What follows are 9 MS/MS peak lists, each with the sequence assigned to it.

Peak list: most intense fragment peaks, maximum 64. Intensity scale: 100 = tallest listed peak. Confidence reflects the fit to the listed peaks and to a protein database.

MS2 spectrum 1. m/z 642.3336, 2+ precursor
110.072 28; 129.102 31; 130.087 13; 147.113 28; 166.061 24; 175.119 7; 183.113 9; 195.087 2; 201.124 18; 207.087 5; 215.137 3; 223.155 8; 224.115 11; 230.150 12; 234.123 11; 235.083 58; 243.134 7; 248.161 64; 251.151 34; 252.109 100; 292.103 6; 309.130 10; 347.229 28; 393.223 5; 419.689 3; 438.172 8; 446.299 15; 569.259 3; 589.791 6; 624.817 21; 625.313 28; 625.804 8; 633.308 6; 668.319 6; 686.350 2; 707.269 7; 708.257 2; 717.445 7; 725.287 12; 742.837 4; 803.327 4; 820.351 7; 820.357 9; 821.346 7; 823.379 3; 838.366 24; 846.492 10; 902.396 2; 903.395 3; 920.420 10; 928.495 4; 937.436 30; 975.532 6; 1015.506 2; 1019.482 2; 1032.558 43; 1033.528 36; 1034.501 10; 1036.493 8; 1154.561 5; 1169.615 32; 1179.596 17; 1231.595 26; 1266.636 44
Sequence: NHGEEGTIVVTK
P(correct): 99%
Theoretical neutral mass: 1282.6517 Da; Matched intensity: 65%; Bond coverage: 10 of 11; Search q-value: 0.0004; Measured neutral mass: 1282.653 Da
Peak identities: immonium H (110.07); y1-H2O (129.10); y1-NH3 (130.09); y1 (147.11); int. VT-H2O (183.11); int. HG (195.09); int. VT (201.12); int. TI (215.14); a2 (224.12); y2-H2O (230.15); b2-NH3 (235.08); y2 (248.16); b2 (252.11); b3-NH3 (292.10); b3 (309.13); y3 (347.23); b8^2 (419.69); b4 (438.17); y4 (446.30); b7-H2O (707.27); b7-NH3 (708.26); y7 (717.45); b7 (725.29); b8-H2O (820.36); b8-NH3 (821.35); b8 (838.37); y8 (846.49); b9-NH3 (920.42); b9 (937.44); y9 (975.53); b10-NH3 (1019.48); y10 (1032.56); b10 (1036.49); y11 (1169.62)

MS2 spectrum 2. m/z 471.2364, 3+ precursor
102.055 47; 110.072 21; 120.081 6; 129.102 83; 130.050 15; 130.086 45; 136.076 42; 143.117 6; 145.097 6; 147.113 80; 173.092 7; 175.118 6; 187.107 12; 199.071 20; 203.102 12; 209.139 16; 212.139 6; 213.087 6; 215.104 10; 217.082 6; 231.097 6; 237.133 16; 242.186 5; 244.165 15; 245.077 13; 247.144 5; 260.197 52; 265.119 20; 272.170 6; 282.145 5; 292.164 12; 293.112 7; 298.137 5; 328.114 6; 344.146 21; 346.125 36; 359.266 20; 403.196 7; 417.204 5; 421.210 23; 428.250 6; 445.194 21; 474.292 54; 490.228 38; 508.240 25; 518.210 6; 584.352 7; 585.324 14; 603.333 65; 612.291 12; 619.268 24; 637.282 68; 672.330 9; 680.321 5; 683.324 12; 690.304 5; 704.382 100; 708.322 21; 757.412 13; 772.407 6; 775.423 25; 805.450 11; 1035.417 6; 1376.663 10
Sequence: KYESEATEDVIK
P(correct): 99%
Theoretical neutral mass: 1410.6878 Da; Matched intensity: 84%; Bond coverage: 10 of 11; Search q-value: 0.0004; Measured neutral mass: 1410.687 Da
Peak identities: immonium E (102.06); y1-H2O (129.10); y1-NH3 (130.09); immonium Y (136.08); int. AT-CO (145.10); y1 (147.11); int. AT (173.09); int. DV-CO (187.11); int. ES-H2O (199.07); int. TE-CO (203.10); int. TE-H2O (213.09); int. DV (215.10); int. ES (217.08); int. TE (231.10); y2-H2O (242.19); int. ED (245.08); y2 (260.20); int. YE-CO (265.12); b2 (292.16); int. YE (293.11); int. ESE-H2O (328.11); int. EDV (344.15); int. ESE (346.13); y3 (359.27); b3-H2O (403.20); b3 (421.21); int. TEDV (445.19); y4 (474.29); b4-H2O (490.23); b4 (508.24); b9-H2O^2 (518.21); y5-H2O (585.32); y5 (603.33); b5-H2O (619.27); b5 (637.28); a6 (680.32); b6-H2O (690.30); y6 (704.38); b6 (708.32); y7-H2O (757.41); y7 (775.42); b9-H2O (1035.42)

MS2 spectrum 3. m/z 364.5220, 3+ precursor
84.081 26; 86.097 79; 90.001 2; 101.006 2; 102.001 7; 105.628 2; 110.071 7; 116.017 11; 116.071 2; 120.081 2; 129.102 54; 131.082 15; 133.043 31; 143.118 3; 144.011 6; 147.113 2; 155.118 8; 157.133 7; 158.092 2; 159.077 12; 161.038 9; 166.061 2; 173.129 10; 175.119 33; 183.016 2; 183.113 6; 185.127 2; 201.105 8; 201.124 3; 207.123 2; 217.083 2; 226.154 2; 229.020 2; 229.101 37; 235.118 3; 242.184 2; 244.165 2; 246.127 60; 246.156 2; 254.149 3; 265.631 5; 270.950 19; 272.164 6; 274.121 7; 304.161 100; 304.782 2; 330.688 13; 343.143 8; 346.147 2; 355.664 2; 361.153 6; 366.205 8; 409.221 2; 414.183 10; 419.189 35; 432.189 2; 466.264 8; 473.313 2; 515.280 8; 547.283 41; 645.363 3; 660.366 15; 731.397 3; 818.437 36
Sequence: C[Carbamidomethyl]LSAIKDER
P(correct): 99%
Theoretical neutral mass: 1090.5441 Da; Matched intensity: 72%; Bond coverage: 8 of 8; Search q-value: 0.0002; Measured neutral mass: 1090.544 Da
Peak identities: immonium K-NH3 (84.08); immonium L/I (86.10); int. SA-CO (131.08); a1 (133.04); int. AI-CO (157.13); y1-NH3 (158.09); int. SA (159.08); int. LS-CO (173.13); y1 (175.12); int. LS-H2O (183.11); int. AI (185.13); int. LS (201.12); a2 (246.13); y4-NH3^2 (265.63); b2 (274.12); y2 (304.16); y5^2 (330.69); b3-H2O (343.14); b3 (361.15); y6^2 (366.21); b4-H2O (414.18); y3 (419.19); b4 (432.19); y8^2 (466.26); y4 (547.28); y5 (660.37); y6 (731.40); y7 (818.44)

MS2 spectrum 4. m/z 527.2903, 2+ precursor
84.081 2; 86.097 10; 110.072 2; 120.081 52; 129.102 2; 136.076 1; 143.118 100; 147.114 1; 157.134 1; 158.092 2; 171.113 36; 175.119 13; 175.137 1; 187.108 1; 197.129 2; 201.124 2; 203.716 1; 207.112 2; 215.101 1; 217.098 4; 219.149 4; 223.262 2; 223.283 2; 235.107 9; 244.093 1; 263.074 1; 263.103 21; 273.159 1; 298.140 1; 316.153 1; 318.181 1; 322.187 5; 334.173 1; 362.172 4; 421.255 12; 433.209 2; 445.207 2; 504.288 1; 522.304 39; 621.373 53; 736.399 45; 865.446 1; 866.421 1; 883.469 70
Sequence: AVFDVTVFR
P(correct): 99%
Theoretical neutral mass: 1052.5655 Da; Matched intensity: 91%; Bond coverage: 7 of 8; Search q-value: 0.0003; Measured neutral mass: 1052.566 Da
Peak identities: immonium F (120.08); a2 (143.12); y1-NH3 (158.09); b2 (171.11); y1 (175.12); int. DV-CO (187.11); int. VT (201.12); int. DV (215.10); int. FD-CO (235.11); int. FD (263.10); int. DVT-H2O (298.14); int. DVT (316.15); b3 (318.18); y2 (322.19); int. VFD (362.17); y3 (421.26); b4 (433.21); y4 (522.30); y5 (621.37); y6 (736.40); y7 (883.47)

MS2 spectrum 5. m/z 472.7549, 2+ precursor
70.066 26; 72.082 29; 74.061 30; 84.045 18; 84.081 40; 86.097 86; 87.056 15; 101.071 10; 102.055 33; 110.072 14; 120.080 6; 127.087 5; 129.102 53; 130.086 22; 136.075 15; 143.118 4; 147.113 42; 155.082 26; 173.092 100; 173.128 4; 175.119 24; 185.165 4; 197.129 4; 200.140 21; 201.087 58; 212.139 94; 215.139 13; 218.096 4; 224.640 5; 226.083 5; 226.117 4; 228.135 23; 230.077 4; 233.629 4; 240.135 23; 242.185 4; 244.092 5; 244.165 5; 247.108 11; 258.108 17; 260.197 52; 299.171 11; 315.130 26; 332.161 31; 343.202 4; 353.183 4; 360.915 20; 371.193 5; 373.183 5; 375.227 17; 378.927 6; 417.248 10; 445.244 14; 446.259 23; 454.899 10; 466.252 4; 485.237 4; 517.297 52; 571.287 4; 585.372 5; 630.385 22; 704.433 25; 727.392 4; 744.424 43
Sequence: AENLAADLK
P(correct): 99%
Theoretical neutral mass: 943.4975 Da; Matched intensity: 61%; Bond coverage: 7 of 8; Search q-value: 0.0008; Measured neutral mass: 943.495 Da
Peak identities: immonium E-H2O (84.05); immonium K-NH3 (84.08); immonium L/I (86.10); immonium N (87.06); immonium E (102.06); y1-H2O (129.10); y1-NH3 (130.09); y1 (147.11); a2 (173.09); int. NL-CO (200.14); b2 (201.09); int. EN-H2O (226.08); int. NL (228.14); y2-H2O (242.19); int. EN (244.09); int. AAD (258.11); y2 (260.20); int. NLA (299.17); b3 (315.13); int. LAAD (371.19); y3 (375.23); y4 (446.26); y5 (517.30); y6 (630.39); y7-NH3 (727.39); y7 (744.42)

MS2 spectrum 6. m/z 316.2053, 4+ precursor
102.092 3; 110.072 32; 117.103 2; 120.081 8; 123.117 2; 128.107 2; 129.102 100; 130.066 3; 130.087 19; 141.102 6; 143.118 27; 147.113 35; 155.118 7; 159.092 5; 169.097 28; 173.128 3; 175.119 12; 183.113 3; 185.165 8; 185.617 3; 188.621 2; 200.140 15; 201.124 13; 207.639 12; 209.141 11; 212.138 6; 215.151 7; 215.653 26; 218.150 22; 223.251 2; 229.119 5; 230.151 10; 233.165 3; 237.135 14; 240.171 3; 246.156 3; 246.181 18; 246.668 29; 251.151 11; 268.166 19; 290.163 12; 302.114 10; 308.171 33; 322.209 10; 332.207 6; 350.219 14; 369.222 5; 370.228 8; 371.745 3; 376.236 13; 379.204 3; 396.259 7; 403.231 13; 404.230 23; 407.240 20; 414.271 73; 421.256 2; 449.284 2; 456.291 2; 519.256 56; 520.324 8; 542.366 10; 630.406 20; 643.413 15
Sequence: GIHVLVTKPAVK
P(correct): 99%
Theoretical neutral mass: 1260.7918 Da; Matched intensity: 52%; Bond coverage: 8 of 11; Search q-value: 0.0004; Measured neutral mass: 1260.792 Da
Peak identities: immonium H (110.07); y1-H2O (129.10); y1-NH3 (130.09); a2 (143.12); y1 (147.11); y4^2 (207.64); y2 (246.18); int. PAV (268.17); b3-H2O (290.16); b3 (308.17); y6^2 (322.21); int. IHV (350.22); y7^2 (371.75); y4-H2O (396.26); b4 (407.24); y4 (414.27); int. HVLV (449.28); b5 (520.32); y5 (542.37); y6 (643.41)

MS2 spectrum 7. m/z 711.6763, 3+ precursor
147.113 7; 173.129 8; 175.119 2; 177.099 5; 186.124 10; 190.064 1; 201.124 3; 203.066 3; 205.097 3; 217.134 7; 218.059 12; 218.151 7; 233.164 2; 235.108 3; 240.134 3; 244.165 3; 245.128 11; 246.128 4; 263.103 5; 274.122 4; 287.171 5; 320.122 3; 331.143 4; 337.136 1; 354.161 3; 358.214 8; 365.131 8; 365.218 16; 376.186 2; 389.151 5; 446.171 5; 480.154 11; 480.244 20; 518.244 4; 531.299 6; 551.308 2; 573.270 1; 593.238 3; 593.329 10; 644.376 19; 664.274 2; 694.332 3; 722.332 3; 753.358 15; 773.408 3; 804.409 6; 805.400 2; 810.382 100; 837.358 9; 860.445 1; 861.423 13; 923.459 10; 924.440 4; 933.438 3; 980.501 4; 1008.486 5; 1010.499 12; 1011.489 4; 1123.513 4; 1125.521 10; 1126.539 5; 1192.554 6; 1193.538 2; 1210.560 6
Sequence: TGKPFIC[Carbamidomethyl]GFDSIGC[Carbamidomethyl]IDFAK
P(correct): 99%
Theoretical neutral mass: 2132.0071 Da; Matched intensity: 84%; Bond coverage: 15 of 18; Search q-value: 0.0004; Measured neutral mass: 2132.007 Da
Peak identities: y1 (147.11); int. GK (186.12); int. C[Carbamidomethyl]G-CO (190.06); y2-NH3 (201.12); int. DS (203.07); int. GF (205.10); int. PF-CO (217.13); int. C[Carbamidomethyl]G (218.06); y2 (218.15); int. FD-CO (235.11); int. PF (245.13); int. IC[Carbamidomethyl]-CO (246.13); int. FD (263.10); int. IC[Carbamidomethyl] (274.12); b3 (287.17); int. GFD (320.12); int. IC[Carbamidomethyl]G (331.14); int. PFI (358.21); y3 (365.22); int. IDF (376.19); int. C[Carbamidomethyl]ID (389.15); int. GC[Carbamidomethyl]ID (446.17); int. C[Carbamidomethyl]GFD (480.15); y4 (480.24); int. PFIC[Carbamidomethyl] (518.24); b5 (531.30); y5 (593.33); b6 (644.38); int. PFIC[Carbamidomethyl]GF (722.33); y6 (753.36); b7 (804.41); y7 (810.38); b8 (861.42); y8 (923.46); a9 (980.50); b9 (1008.49); y9 (1010.50); b10 (1123.51); y10 (1125.52); b11-H2O (1192.55); b11-NH3 (1193.54); b11 (1210.56)

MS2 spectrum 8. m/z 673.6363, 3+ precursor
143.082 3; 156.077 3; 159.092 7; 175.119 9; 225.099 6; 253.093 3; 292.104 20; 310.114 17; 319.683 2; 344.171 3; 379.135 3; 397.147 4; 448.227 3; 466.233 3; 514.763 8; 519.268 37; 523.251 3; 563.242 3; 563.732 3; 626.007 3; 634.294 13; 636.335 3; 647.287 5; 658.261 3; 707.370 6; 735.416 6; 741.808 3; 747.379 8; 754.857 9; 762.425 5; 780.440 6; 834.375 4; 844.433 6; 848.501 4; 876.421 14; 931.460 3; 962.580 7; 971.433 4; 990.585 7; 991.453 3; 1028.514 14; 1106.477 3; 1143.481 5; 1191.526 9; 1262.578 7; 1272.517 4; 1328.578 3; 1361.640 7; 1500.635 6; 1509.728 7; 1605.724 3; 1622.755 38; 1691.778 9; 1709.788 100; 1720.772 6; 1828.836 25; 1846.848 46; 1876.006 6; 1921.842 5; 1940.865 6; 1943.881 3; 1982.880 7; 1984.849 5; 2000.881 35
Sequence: GDHSNFVRDDELDASWR
P(correct): 99%
Theoretical neutral mass: 2017.8878 Da; Matched intensity: 68%; Bond coverage: 14 of 16; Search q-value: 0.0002; Measured neutral mass: 2017.887 Da
Peak identities: immonium W (159.09); y1 (175.12); int. HS (225.10); int. DH (253.09); b3-H2O (292.10); b3 (310.11); y2-NH3 (344.17); b4-H2O (379.14); b4 (397.15); y3 (448.23); y4 (519.27); b10-H2O^2 (563.24); b10-NH3^2 (563.73); y5 (634.29); b6 (658.26); y6 (747.38); y12^2 (754.86); y7 (876.42); y8 (991.45); y9 (1106.48); b10 (1143.48); y10 (1262.58); b11 (1272.52); y11 (1361.64); b13 (1500.64); y13-NH3 (1605.72); y13 (1622.76); y14-H2O (1691.78); y14 (1709.79); y15-H2O (1828.84); y15 (1846.85)

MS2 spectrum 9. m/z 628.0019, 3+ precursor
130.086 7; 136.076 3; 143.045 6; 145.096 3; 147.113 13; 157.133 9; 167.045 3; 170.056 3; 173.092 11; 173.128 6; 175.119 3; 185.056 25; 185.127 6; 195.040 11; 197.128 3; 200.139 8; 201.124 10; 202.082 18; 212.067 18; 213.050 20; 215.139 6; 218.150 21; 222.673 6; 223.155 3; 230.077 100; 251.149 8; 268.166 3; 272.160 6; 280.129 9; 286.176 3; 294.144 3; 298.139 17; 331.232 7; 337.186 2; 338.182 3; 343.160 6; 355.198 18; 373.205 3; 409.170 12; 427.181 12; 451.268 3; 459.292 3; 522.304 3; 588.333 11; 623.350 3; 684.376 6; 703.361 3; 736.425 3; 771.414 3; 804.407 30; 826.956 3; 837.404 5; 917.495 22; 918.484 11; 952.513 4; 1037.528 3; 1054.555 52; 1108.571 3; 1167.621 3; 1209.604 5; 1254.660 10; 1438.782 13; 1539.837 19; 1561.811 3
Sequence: DNITALSIHLTDEQIAK
P(correct): 99%
Theoretical neutral mass: 1880.9844 Da; Matched intensity: 74%; Bond coverage: 15 of 16; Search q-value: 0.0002; Measured neutral mass: 1880.984 Da
Peak identities: y1-NH3 (130.09); int. TA-CO (145.10); y1 (147.11); int. AL-CO (157.13); int. TA (173.09); int. AL (185.13); int. IT-H2O (197.13); y2-H2O (200.14); y2-NH3 (201.12); a2 (202.08); b2-H2O (212.07); b2-NH3 (213.05); int. IT (215.14); y2 (218.15); int. IH-CO (223.16); b2 (230.08); int. IH (251.15); int. ITA-H2O (268.17); int. ALS (272.16); int. ITA (286.18); y3 (331.23); int. SIH (338.18); b3 (343.16); int. TALS (373.21); b4-NH3 (427.18); int. LSIH (451.27); y4 (459.29); y5 (588.33); y12^2 (684.38); y6 (703.36); y7 (804.41); y15^2 (826.96); y8 (917.50); y9-NH3 (1037.53); y9 (1054.56); y10 (1167.62); y11 (1254.66); y13 (1438.78); y14 (1539.84)

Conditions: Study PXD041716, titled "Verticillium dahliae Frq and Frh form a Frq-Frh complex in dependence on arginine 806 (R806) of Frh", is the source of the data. The sample material stems from Verticillium dahliae JR2. The peptides result from digestion with trypsin. Instrument used: Q Exactive HF. Where isotope peaks gave a fragment's charge, it was converted to its singly charged m/z.